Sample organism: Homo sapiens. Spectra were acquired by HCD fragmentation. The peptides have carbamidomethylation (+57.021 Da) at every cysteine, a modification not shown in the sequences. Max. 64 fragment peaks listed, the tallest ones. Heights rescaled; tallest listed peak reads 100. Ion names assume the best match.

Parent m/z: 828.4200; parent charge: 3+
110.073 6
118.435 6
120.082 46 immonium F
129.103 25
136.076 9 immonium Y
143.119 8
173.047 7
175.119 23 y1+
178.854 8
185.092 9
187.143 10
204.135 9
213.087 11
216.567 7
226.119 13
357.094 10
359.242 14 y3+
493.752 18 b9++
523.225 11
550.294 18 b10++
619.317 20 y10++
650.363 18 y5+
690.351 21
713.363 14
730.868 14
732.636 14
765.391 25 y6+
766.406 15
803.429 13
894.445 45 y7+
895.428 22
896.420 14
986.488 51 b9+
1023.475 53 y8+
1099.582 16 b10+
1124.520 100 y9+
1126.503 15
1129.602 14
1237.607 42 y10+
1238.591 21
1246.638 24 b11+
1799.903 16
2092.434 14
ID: KSVNESLNNLFITEEDYQALR
Estimated confidence: 99%
Runners-up: nothing close
Modified residues: none
Formula: C108H171N29O38
Mass error: +1.7 ppm
Share of listed intensity explained: 60%
From protein: Clathrin heavy chain 1 (CLTC, Q00610)
Residues: 1461-1481
Neutral mass: 2482.238 Da
Order not shown by the fragments: K1-N9, Y17-Q18, A19-L20